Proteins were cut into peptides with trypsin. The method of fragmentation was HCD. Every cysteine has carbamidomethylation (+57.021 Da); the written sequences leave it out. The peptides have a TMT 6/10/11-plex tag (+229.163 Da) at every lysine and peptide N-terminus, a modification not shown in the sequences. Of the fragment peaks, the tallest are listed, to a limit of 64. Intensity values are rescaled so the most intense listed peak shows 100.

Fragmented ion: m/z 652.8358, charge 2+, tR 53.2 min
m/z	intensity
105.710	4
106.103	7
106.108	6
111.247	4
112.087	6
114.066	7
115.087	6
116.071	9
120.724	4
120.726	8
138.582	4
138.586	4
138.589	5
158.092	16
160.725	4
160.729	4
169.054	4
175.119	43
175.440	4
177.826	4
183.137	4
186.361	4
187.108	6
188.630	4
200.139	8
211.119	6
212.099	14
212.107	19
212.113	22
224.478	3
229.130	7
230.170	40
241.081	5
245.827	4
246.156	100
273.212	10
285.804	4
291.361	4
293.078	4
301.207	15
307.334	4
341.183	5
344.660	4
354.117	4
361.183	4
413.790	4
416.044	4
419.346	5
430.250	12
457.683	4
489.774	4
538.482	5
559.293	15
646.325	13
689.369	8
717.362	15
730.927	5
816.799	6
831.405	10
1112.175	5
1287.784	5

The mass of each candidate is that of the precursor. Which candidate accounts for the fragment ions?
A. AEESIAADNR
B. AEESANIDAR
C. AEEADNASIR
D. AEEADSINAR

The answer is B.

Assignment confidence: confident
Annotation: {"112.087": "R-NH3 immonium", "158.092": "y1-NH3", "175.119": "y1", "229.130": "y2-NH3", "230.170": "tag ion", "246.156": "y2", "273.212": "a1", "301.207": "b1", "361.183": "y3", "430.250": "b2", "559.293": "b3", "646.325": "b4", "689.369": "a5", "717.362": "b5", "831.405": "b6"}